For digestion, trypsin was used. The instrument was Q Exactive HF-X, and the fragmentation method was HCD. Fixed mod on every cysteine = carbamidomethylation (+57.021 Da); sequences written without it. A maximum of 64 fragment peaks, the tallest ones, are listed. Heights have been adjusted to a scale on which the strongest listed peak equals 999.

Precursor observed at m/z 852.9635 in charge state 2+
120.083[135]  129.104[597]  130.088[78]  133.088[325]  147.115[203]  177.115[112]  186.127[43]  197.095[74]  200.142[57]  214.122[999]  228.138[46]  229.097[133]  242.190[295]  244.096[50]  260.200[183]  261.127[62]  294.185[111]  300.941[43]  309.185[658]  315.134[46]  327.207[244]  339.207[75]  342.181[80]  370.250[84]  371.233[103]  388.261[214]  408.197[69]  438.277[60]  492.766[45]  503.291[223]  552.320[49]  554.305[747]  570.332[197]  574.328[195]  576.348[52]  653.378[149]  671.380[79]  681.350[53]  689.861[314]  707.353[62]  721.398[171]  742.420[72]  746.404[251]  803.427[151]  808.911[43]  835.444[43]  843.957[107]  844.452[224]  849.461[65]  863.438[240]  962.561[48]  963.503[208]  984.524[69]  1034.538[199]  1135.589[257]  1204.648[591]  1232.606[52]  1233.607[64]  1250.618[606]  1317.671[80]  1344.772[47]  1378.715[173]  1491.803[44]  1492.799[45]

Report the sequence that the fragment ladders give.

Precursor m/z 852.9635 at 2+ works out to 1703.912 Da neutral mass.

From the C-terminus, the y series, with water plus one proton (19.018) as its origin:
y1 147.115: +128.097 = K
y2 260.200: +113.085 = L/I
y3 388.261: +128.061 = Q
y4 503.291: +115.030 = D
y5 574.328: +71.037 = A
y6 721.398: +147.070 = F
y7 849.461: +128.063 = Q
y8 963.503: +114.042 = N
y9 1034.538: +71.035 = A
y10 1135.589: +101.051 = T
y11 1250.618: +115.029 = D
y12 1378.715: +128.097 = K
y13 1491.803: +113.088 = L/I
Difference between MH+ and the last y ion: 213.12 = possibly G + R, or N + V (order not shown)

The b series is read from the N-terminus and starts from a proton (1.007):
b2 214.122: +213.115 = possibly G + R, or N + V (order not shown)
b3 327.207: +113.085 = L/I
b5 570.332: +243.125 = possibly D + K, or R + S (order not shown)
b6 671.380: +101.048 = T
b7 742.420: +71.040 = A
b9 984.524: +242.104 = possibly N + Q (order not shown)
b? 1317.671: +333.147 = possibly F + W (order not shown)
Last b -> MH+ - H2O (whole peptide): 369.24 = unidentified residues

Result: [213.115]LKDTANQFADQLK, incomplete where a mass is shown. L is written for L/I.

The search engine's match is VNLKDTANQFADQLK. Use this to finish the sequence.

Gap 213.115 -> VN (213.111)
The whole peptide comes to 1703.884 Da, against 1703.912 measured.

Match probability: 0.99
Ions assigned:
120.083,imm. F
129.104,y1-H2O
130.088,y1-NH3
147.115,y1
186.127,a2
197.095,b2-NH3
200.142,int. NL-CO
214.122,b2
228.138,int. NL
242.190,y2-H2O
244.096,int. DQ
260.200,y2
315.134,int. ADQ
327.207,b3
370.250,y3-H2O
371.233,y3-NH3
388.261,y3
438.277,b4-NH3
492.766,b9++
503.291,y4
552.320,b5-H2O
570.332,b5
574.328,y5
671.380,b6
681.350,y12-NH3++
689.861,y12++
721.398,y6
742.420,b7
746.404,y13++
803.427,y14++
843.957,precursor-H2O++
844.452,precursor-NH3++
849.461,y7
963.503,y8
984.524,b9
1034.538,y9
1135.589,y10
1232.606,y11-H2O
1233.607,y11-H2O iso1
1250.618,y11
1317.671,b12
1378.715,y12
1491.803,y13
1492.799,y13 iso1